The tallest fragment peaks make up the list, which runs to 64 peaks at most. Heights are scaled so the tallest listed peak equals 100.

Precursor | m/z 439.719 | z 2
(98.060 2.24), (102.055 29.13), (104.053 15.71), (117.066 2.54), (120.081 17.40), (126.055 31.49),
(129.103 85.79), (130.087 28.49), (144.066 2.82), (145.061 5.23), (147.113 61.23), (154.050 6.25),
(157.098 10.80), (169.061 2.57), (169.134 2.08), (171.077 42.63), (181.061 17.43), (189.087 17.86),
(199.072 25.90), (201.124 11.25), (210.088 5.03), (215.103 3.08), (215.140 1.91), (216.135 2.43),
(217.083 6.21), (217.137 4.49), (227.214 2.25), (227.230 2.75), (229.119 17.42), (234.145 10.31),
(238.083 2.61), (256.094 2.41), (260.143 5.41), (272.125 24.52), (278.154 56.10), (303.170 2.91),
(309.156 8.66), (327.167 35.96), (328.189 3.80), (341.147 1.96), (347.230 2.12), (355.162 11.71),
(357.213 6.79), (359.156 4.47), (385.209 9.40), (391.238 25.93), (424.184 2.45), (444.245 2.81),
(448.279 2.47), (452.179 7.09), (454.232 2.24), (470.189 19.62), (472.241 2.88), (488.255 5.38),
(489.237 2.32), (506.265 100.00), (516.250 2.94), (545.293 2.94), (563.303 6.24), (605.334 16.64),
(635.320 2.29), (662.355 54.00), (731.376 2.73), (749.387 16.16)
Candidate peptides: {"ESGVDLMK": "99%"}
Molecular formula: C36H63N9O14S
Monoisotopic mass: 877.4215 Da
Bonds covered: 7 of 7
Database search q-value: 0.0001
Source protein: Stress-70 protein, mitochondrial (hspa9, Q5XJ12)
Species: Danio rerio
Order not fixed by the main ion series: none
Peak assignments: 147.11 -> y1+ | 278.15 -> y2+ | 391.24 -> y3+ | 506.27 -> y4+ | 605.33 -> y5+ | 303.17 -> y5++ | 662.36 -> y6+ | 749.39 -> y7+ | 217.08 -> b2+ | 129.10 -> y1-H2O+ | 130.09 -> y1-NH3+ | 260.14 -> y2-H2O+ | 488.26 -> y4-H2O+ | 489.24 -> y4-NH3+ | 731.38 -> y7-H2O+ | 199.07 -> b2-H2O+ | 256.09 -> b3-H2O+ | 355.16 -> b4-H2O+ | 470.19 -> b5-H2O+ | 102.06 -> a1+ | 189.09 -> a2+ | 117.07 -> int SG-CO | 145.06 -> int SG | 157.10 -> int GV | 201.12 -> int DL-CO | 215.10 -> int VD | 229.12 -> int DL | 272.13 -> int GVD | 328.19 -> int VDL | 359.16 -> int SGVD | 385.21 -> int GVDL | 104.05 -> immonium M

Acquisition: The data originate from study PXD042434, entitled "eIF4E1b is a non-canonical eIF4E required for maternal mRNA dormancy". The sample was prepared from Danio rerio. The digest was prepared with trypsin. The method of fragmentation was HCD.